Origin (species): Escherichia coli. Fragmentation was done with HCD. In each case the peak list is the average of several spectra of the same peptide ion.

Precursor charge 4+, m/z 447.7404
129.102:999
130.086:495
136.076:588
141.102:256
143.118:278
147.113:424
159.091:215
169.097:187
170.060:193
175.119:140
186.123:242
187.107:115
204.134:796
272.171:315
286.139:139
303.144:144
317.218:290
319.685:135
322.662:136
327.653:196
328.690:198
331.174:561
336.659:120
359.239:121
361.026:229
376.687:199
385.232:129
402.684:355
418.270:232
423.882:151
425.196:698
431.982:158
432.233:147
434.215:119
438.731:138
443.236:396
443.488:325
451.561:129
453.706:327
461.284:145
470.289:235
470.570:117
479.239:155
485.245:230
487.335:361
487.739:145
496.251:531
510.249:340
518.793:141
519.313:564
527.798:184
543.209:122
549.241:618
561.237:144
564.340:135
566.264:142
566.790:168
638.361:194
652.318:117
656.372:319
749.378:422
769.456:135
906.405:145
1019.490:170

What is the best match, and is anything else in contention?
YRNDK[Carboxymethyl]NGIIHTTIGK
Certainty: 99%
Next best: none in contention

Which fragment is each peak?
129.10 = y1-18, 204.13 = y2, 425.20 = b6(2+), 549.24 = b4, 136.08 = immonium Y, 519.31 = y5, 130.09 = y1-17, 147.11 = y1, 443.24 = prec-18(4+), 510.25 = b8(2+), 453.71 = b7(2+), 443.49 = prec-17(4+), 656.37 = y6, 317.22 = y3, 186.12 = y2-18, 470.29 = y9(2+), 418.27 = y4, 328.69 = y6(2+), 638.36 = y6-18, 1019.49 = b8, 566.79 = b9(2+), 423.88 = b10(3+), 461.28 = y9-18(2+), 906.41 = b7, 303.14 = b2-17, 518.79 = y10-17(2+), 769.46 = y7, 319.69 = y6-18(2+), 385.23 = y7(2+), 434.22 = b3, 187.11 = y2-17

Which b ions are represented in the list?
b3, b4, b6, b7, b8, b9 and b10.